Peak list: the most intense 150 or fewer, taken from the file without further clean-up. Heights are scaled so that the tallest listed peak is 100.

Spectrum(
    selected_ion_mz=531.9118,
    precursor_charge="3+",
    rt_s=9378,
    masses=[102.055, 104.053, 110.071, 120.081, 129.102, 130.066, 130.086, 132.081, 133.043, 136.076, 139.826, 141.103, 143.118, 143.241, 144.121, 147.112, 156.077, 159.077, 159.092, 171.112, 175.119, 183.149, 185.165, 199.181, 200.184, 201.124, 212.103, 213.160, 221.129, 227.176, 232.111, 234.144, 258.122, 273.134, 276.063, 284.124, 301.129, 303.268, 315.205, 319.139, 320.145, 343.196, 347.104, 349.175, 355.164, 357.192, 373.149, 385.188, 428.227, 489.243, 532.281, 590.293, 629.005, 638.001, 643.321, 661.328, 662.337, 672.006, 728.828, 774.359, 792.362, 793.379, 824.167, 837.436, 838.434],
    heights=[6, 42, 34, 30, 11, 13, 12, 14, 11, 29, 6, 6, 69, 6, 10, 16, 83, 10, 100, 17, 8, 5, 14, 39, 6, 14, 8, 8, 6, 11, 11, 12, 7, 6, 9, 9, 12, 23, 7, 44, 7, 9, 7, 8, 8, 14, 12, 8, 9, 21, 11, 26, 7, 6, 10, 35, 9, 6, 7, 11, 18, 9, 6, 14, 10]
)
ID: GLWADC[+57.0215]VMATGLYH [99%]
Modifications: carbamidomethylation on C6; Mass error: +1.3 ppm; Bonds covered: 9 of 13; Neutral mass: 1592.714 Da; Residues the ladder does not order: G1-L2, D5-V7, G11-L12
Fragment matches: 159.092 = immonium W, 156.077 = y1, 143.118 = a2, 319.139 = y2, 104.053 = immonium M, 661.328 = y6, 110.071 = immonium H, 136.076 = immonium Y, 590.293 = y5, 489.243 = y4, 792.362 = y7, 171.112 = b2, 357.192 = b3, 373.149 = WAD internal, 301.129 = y2-H2O, 133.043 = immonium C(cam), 774.359 = y7-H2O, 159.077 = TG internal, 643.321 = y6-H2O, 144.121 = a2 M+1, 276.063 = DC[+57.0215] internal, 662.337 = y6 M+1, 428.227 = b4, 343.196 = ATGL internal, 320.145 = y2 M+1, 258.122 = WA internal

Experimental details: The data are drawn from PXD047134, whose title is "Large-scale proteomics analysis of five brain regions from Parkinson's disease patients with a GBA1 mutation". Sample from Homo sapiens. Experimental condition: material: brain tissue; clinical group: control. The peptides result from digestion with trypsin. The mass spectrometer used was Q Exactive HF, with HCD as the fragmentation method.